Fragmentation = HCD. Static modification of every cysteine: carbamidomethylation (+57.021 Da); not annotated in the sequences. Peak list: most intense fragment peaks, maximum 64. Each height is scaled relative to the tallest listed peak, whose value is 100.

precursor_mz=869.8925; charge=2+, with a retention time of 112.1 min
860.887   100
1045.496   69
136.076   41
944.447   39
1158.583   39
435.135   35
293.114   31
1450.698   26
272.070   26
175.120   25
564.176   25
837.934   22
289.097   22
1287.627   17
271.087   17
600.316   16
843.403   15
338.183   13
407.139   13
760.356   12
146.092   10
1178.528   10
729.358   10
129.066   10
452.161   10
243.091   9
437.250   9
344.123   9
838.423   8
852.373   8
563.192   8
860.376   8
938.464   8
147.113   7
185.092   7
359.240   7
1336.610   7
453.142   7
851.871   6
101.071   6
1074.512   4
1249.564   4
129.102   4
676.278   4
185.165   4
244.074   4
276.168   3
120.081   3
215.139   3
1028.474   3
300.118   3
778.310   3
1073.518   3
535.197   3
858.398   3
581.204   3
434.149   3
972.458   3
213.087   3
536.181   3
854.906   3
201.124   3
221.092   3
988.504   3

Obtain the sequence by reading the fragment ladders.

The precursor is at m/z 869.8925, its charge is 2+, and its neutral mass is 1737.770 Da.

y-ion ladder, read starting at the C-terminus, from H2O plus a proton (19.018):
y1 175.120: +156.102 = R
y2 338.183: +163.063 = Y
y3 437.250: +99.067 = V
y4 600.316: +163.066 = Y
y5 729.358: +129.042 = E
y6 843.403: +114.045 = N
y7 944.447: +101.044 = T
y8 1045.496: +101.049 = T
y9 1158.583: +113.087 = L/I
y10 1287.627: +129.044 = E
y11 1450.698: +163.071 = Y
Last y ion to MH+: 288.08 = a gap that could be C(+57.02) + Q

b series from the N-terminal end, starting value H+ (1.007):
b2 289.097: +288.090 = a gap that could be C(+57.02) + Q
b3 452.161: +163.064 = Y
b4 581.204: +129.043 = E

Partial sequence: [gap 288.090]YELTTNEYVYR. Any L could be I.

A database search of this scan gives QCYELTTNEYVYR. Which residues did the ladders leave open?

288.090 = QC(+57.02) (calculated 288.089)
Total: 1737.767 Da calculated, 1737.770 Da from the precursor.

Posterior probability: 0.99
Assignments:
* 860.887 = parent-H2O 2+
* 1045.496 = y8
* 136.076 = immonium Y
* 944.447 = y7
* 1158.583 = y9
* 435.135 = b3-NH3
* 293.114 = internal-YE
* 1450.698 = y11
* 272.070 = b2-NH3
* 175.120 = y1
* 564.176 = b4-NH3
* 289.097 = b2
* 1287.627 = y10
* 271.087 = b2-H2O
* 600.316 = y4
* 843.403 = y6
* 338.183 = y2
* 729.358 = y5
* 452.161 = b3
* 437.250 = y3
* 563.192 = b4-H2O
* 453.142 = internal-CYE
* 101.071 = a1
* 676.278 = b5-H2O
* 215.139 = internal-LT
* 1028.474 = y8-NH3
* 778.310 = b6-NH3
* 581.204 = b4
* 434.149 = b3-H2O